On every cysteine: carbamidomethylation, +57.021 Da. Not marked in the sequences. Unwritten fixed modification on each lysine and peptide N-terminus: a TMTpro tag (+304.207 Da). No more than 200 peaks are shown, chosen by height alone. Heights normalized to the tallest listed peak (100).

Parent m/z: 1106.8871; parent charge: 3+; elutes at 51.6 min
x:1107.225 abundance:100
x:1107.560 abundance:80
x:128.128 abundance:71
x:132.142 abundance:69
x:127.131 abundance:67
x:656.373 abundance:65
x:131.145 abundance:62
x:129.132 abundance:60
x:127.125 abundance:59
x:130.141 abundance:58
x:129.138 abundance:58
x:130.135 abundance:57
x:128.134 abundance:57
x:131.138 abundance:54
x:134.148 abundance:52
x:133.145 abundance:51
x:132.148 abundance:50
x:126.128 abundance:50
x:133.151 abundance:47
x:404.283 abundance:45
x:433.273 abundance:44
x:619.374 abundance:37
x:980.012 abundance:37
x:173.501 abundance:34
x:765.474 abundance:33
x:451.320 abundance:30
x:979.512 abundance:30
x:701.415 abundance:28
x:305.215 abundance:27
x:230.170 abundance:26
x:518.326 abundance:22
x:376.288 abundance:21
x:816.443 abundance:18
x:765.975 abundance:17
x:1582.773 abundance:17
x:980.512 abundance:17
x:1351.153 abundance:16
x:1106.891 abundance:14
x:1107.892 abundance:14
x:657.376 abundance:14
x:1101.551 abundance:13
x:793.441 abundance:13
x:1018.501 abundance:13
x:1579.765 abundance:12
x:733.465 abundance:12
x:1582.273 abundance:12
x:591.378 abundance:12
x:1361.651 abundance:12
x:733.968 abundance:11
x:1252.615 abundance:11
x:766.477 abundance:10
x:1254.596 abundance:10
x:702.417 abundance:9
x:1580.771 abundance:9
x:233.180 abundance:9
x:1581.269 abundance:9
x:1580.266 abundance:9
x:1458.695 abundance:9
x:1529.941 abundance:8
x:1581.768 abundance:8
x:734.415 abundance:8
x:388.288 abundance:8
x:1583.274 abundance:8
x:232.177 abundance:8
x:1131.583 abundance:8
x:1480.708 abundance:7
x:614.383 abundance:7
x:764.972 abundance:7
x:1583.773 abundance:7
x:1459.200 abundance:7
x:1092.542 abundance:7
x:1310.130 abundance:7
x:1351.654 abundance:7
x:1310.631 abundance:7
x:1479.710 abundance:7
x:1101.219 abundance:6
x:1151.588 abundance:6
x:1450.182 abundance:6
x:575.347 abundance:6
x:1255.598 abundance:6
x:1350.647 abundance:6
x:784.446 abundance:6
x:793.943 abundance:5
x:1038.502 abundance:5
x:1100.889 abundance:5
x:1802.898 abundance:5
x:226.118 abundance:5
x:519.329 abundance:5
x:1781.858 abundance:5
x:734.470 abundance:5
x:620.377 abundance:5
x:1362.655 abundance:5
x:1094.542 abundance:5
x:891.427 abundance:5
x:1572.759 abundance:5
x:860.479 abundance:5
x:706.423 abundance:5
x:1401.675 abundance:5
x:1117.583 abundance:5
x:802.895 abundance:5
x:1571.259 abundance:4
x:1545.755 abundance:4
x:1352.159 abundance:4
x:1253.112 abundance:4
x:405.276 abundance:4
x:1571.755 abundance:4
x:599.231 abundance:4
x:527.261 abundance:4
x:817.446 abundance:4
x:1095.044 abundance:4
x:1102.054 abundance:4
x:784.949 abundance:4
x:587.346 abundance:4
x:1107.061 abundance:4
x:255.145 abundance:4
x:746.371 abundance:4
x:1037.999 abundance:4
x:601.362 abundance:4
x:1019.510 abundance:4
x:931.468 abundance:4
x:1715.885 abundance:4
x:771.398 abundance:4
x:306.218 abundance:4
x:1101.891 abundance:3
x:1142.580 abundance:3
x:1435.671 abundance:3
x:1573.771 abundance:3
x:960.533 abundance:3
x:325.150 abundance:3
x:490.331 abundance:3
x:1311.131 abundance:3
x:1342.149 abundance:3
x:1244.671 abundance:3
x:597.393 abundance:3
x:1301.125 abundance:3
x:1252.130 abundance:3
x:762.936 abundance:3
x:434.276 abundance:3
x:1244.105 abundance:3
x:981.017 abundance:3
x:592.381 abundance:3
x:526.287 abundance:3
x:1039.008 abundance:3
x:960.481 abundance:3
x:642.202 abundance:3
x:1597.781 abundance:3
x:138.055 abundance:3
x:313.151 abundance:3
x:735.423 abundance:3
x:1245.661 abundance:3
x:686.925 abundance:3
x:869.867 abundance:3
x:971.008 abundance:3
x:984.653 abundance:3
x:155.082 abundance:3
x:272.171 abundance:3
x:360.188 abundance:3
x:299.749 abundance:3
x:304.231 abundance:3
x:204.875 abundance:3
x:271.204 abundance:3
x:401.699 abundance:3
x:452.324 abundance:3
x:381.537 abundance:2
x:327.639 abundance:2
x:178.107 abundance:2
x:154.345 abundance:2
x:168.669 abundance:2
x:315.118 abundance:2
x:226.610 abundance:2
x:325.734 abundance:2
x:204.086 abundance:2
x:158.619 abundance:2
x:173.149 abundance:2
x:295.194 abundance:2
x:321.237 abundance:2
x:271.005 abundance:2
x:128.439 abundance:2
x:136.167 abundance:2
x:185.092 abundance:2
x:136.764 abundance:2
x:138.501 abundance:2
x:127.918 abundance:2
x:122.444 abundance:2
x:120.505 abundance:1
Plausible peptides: {"VNTPGSQEEDSRPSSAQLLSDDSYK": 0.99}
Mods: only the fixed ones
Calculated mass: 3317.6509 Da
Mass error: -3.4 ppm
Bond coverage: 15 of 24
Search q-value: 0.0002
Organism: Rattus norvegicus
Precursor neutral mass: 3317.639 Da
Labelled peaks: tag reporter (128.128), tag reporter (132.142), tag reporter (127.131), tag reporter (131.145), tag reporter (129.132), tag reporter (127.125), tag reporter (130.141), tag reporter (129.138), tag reporter (130.135), tag reporter (128.134), tag reporter (131.138), tag reporter (134.148), tag reporter (133.145), tag reporter (132.148), tag reporter (126.128), tag reporter (133.151), b1 (404.283), b3 (619.374), y15²⁺ 13C (980.012), y1 (451.320), y15²⁺ (979.512), y3 (701.415), intact tag (305.215), b2 (518.326), a1 (376.288), y4 (816.443), y15²⁺ 13C2 (980.512), y22²⁺ 13C (1351.153), precursor³⁺ (1106.891), precursor-H2O³⁺ 13C2 (1101.551), y6 (1018.501), a3 (591.378), b10 (1361.651), y3 13C (702.417), y7 (1131.583), y2 (614.383), y17-H2O²⁺ (1092.542), y22²⁺ 13C2 (1351.654), precursor-H2O³⁺ 13C (1101.219), y22²⁺ (1350.647), b17²⁺ 13C (1038.502), precursor-H2O³⁺ (1100.889), b2 13C (519.329), b3 13C (620.377), b10 13C (1362.655), b18²⁺ (1094.542), b6 (860.479), b8 (1117.583), b12²⁺ (802.895), y22²⁺ 13C3 (1352.159), y4 13C (817.446), b18²⁺ 13C (1095.044), b17²⁺ (1037.999), b3-H2O (601.362), y6 13C (1019.510), y5 (931.468), intact tag 13C (306.218), precursor-H2O³⁺ 13C3 (1101.891), b19-NH3²⁺ (1142.580), a2 (490.331), y8 (1244.671), b22-NH3²⁺ (1301.125), y15²⁺ 13C3 (981.017), a3 13C (592.381), b17²⁺ 13C2 (1039.008), int NTP (313.151), y1 13C (452.324)
Likely co-fragmented peptide: QPGFPQPSPSDDPSLSPR/2 at m/z 1107.06, with y2 (272.171), b3 (587.346), y6 (656.373), b4 (734.415), y7 (771.398), y12 (1254.596), y14 (1479.710)

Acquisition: Taxonomy: Rattus norvegicus. Sample details: material: whole brain. Proteins were cut into peptides with trypsin. The fragmentation method was HCD, and the measurements were made on Orbitrap Fusion.